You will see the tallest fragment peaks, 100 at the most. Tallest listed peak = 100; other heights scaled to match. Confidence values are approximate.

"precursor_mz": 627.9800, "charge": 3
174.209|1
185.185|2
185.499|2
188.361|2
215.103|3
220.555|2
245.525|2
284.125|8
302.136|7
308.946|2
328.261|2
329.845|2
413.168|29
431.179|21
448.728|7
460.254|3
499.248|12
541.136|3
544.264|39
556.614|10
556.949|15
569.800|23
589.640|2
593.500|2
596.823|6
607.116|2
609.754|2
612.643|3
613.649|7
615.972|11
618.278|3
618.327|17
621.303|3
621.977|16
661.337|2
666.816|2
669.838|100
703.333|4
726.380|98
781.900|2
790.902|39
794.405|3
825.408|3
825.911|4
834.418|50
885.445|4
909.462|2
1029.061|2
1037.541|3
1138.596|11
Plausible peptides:
- [+27.9949]-SVSELPIMHQDWLNGK | 0.40
Matched peaks: {"b2": 215.103, "b3-H2O": 284.125, "b3": 302.136, "b4-H2O": 413.168, "b4": 431.179, "y8++": 499.248, "b5": 544.264, "y14+++": 556.614, "y14+++ isotope": 556.949, "y15+++": 589.640, "precursor-H2O+++": 621.977, "y11++": 669.838, "y12++": 726.380, "y13-H2O++": 781.900, "y13++": 790.902, "y14-H2O++": 825.408, "y14-NH3++": 825.911, "y14++": 834.418, "b8": 885.445}

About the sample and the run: In terms of species, the sample is from Mus musculus. Conditions of this sample: strain: mouse embryonic stem cells; material: nuclear extract; treatment: DSSO cross-linking; extract: anti-ARID1A immunoprecipitation, high-pH reversed-phase fractionated. The protease here was trypsin. Note that the data were acquired on Orbitrap Fusion Lumos with CID fragmentation.